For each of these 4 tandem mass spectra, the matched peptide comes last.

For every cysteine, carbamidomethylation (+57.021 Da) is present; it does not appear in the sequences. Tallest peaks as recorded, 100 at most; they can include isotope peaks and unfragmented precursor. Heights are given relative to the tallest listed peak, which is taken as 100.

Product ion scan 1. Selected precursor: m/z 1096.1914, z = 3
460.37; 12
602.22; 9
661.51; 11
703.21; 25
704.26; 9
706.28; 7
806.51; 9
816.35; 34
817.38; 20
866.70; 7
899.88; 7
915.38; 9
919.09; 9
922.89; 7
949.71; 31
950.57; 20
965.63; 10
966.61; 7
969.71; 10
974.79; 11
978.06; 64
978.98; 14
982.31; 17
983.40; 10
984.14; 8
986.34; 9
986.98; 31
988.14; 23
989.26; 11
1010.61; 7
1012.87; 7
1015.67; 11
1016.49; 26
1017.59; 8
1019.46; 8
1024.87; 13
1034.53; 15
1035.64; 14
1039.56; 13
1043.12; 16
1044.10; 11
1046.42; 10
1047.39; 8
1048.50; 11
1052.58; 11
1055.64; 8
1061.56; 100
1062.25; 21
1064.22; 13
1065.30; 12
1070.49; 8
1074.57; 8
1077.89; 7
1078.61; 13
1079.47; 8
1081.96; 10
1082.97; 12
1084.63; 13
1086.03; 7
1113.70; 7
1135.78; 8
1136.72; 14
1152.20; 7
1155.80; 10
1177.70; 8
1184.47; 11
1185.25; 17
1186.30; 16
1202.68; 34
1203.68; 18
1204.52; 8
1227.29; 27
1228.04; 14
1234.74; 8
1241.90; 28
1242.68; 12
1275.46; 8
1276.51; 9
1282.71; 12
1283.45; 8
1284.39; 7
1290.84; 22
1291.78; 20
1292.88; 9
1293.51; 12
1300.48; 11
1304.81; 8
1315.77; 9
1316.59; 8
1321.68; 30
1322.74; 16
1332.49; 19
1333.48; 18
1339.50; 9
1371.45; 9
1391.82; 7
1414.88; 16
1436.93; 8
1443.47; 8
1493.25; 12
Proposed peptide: TDDGGFIVNGAGDLGPTAQNAIWTVINEGNNR - 0.90
Modified residues: none; Intensity explained: 29%
Peaks accounted for: 460.37 y4 or b9^2 | 703.21 y6 | 704.26 y6 iso1 | 706.28 b7 | 816.35 y7 | 817.38 y7 iso1 | 915.38 y8 | 949.71 y17^2 | 978.06 y18^2 | 986.34 b21^2 | 1016.49 y9 | 1017.59 y9 iso1 | 1043.12 b22^2 | 1184.47 y23^2 or y10-18 | 1202.68 y10 | 1203.68 y10 iso1 | 1241.90 y24^2 | 1315.77 y11 | 1316.59 y11 iso1 | 1332.49 b14 | 1333.48 b14 iso1

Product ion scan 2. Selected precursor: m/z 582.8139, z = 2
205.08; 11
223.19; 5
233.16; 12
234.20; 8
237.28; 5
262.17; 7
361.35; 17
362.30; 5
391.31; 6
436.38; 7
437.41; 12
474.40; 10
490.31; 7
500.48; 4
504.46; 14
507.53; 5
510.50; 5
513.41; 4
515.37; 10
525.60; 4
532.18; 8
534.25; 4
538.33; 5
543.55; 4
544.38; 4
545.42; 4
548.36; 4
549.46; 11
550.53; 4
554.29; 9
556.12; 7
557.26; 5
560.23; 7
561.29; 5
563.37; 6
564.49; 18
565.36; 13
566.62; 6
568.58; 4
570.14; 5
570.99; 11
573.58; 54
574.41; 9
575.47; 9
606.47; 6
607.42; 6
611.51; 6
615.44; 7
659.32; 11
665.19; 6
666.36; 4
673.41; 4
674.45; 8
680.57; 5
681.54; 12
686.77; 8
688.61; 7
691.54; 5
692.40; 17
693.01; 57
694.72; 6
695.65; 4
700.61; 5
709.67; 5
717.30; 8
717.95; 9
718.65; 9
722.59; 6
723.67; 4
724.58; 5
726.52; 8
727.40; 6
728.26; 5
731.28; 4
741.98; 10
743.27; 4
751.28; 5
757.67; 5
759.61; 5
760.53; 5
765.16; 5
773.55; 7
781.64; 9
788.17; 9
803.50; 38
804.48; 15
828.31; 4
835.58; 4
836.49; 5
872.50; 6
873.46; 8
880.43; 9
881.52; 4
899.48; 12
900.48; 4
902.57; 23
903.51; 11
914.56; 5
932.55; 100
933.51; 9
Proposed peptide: TMEDTLLTIK - 0.99
Modified residues: none; Intensity explained: 29%
Peaks accounted for: 205.08 a2 | 233.16 b2 | 361.35 y3 | 474.40 y4 | 560.23 b5-18 | 573.58 parent-18^2 | 673.41 b6-18 | 688.61 y6 | 803.50 y7 | 914.56 y8-18 | 932.55 y8 | 933.51 y8 iso1

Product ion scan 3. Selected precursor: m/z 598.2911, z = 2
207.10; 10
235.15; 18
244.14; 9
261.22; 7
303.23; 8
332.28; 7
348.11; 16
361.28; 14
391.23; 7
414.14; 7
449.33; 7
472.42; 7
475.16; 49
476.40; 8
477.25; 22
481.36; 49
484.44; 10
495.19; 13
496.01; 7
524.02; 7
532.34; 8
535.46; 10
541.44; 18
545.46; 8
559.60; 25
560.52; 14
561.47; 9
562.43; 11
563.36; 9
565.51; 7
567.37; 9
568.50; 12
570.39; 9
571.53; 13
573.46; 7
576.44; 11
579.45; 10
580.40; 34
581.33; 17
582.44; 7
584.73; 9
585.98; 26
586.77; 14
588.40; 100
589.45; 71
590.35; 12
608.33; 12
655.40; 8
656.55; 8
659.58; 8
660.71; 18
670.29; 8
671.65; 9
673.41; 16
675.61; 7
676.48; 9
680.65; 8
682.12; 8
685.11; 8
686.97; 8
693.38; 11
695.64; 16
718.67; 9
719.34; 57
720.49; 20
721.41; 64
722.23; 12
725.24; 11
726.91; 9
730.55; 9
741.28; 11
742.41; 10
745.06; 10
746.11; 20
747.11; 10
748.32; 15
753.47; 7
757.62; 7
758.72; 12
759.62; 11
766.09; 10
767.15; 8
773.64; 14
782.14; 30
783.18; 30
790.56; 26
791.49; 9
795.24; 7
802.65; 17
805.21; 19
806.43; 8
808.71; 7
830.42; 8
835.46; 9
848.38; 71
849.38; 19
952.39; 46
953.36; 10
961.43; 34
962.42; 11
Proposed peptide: YAIEMLNEGR - 0.99
Modified residues: none; Intensity explained: 37%
Peaks accounted for: 207.10 a2 | 235.15 b2 | 348.11 b3 | 361.28 y3 | 449.33 a4 | 475.16 y4 | 477.25 b4 | 481.36 y8^2 | 588.40 y5 | 608.33 b5 | 719.34 y6 | 720.49 y6 iso1 | 721.41 b6 | 722.23 b6 iso1 | 830.42 y7-18 | 835.46 b7 | 848.38 y7 | 849.38 y7 iso1 | 961.43 y8 | 962.42 y8 iso1

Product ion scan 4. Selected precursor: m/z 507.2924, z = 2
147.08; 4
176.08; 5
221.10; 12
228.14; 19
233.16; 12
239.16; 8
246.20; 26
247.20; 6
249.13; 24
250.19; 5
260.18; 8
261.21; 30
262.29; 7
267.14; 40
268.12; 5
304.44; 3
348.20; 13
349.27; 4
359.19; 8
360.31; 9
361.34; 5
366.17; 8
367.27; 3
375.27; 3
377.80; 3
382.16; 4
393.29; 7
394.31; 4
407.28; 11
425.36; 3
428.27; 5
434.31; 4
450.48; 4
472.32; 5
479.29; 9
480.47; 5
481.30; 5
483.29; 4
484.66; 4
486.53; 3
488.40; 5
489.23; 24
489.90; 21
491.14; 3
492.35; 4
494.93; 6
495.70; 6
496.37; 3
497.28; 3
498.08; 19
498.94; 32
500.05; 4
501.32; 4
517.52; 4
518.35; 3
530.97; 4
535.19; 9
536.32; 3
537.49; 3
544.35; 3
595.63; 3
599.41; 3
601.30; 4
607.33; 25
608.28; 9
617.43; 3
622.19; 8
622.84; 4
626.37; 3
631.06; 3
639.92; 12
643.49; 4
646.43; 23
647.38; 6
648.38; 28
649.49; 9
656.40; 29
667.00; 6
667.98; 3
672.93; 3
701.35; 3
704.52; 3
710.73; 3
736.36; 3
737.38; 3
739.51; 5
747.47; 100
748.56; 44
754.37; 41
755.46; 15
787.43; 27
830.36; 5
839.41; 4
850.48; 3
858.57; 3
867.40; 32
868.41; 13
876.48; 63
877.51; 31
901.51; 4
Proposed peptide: HEVLQFLK - 0.99
Modified residues: none; Intensity explained: 52%
Peaks accounted for: 147.08 y1 | 239.16 a2 | 249.13 b2-18 | 260.18 y2 | 267.14 b2 | 348.20 b3-18 | 366.17 b3 | 367.27 b3 iso1 | 407.28 y3 | 479.29 b4 | 498.08 parent-18^2 | 535.19 y4 | 536.32 y4 iso1 | 607.33 b5 | 608.28 b5 iso1 | 648.38 y5 | 649.49 y5 iso1 | 736.36 b6-18 | 747.47 y6 | 748.56 y6 iso1 | 754.37 b6 | 755.46 b6 iso1 | 850.48 b7-17 | 858.57 y7-18 | 867.40 b7 | 868.41 b7 iso1 | 876.48 y7 | 877.51 y7 iso1

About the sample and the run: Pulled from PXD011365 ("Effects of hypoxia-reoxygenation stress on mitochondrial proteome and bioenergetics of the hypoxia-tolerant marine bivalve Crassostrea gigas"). The analysed material came from Magallana gigas. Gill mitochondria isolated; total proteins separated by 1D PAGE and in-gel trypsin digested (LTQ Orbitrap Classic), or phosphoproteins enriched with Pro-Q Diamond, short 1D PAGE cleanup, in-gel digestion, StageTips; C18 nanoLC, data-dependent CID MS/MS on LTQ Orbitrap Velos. Sample conditions: material: gill mitochondria; extract: phosphoprotein-enriched mitochondrial proteins. Peptides were generated by digestion with trypsin. Expect fragment mass errors of up to 0.5 m/z.